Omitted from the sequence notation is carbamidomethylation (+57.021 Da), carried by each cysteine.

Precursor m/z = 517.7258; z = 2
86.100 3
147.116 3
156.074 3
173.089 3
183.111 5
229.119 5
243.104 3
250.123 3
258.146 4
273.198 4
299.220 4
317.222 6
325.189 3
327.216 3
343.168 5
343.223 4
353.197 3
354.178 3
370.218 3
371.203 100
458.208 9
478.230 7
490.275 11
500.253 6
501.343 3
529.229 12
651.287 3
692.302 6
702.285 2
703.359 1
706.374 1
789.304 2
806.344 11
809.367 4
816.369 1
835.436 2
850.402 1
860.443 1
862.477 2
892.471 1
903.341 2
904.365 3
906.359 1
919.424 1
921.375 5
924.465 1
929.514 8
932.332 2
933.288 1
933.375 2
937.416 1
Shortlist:
* LDNYATNSH, high
Chemical formula: C43H63N13O17
Calculated monoisotopic mass: 1033.4465 Da
Precursor mass error: -9.1 ppm
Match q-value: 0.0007
Neutral mass: 1033.437 Da
Fragment annotation:
y1 156.074
y2 243.104
y4 458.208
y5 529.229
y6 692.302
y7 806.344
y8 921.375
b2 229.119
b3 343.168
y7-NH3 789.304
y8-H2O 903.341

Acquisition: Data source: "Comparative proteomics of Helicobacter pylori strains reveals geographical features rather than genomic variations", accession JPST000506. The sample: organism: Helicobacter pylori. Digestion of the proteins employed trypsin.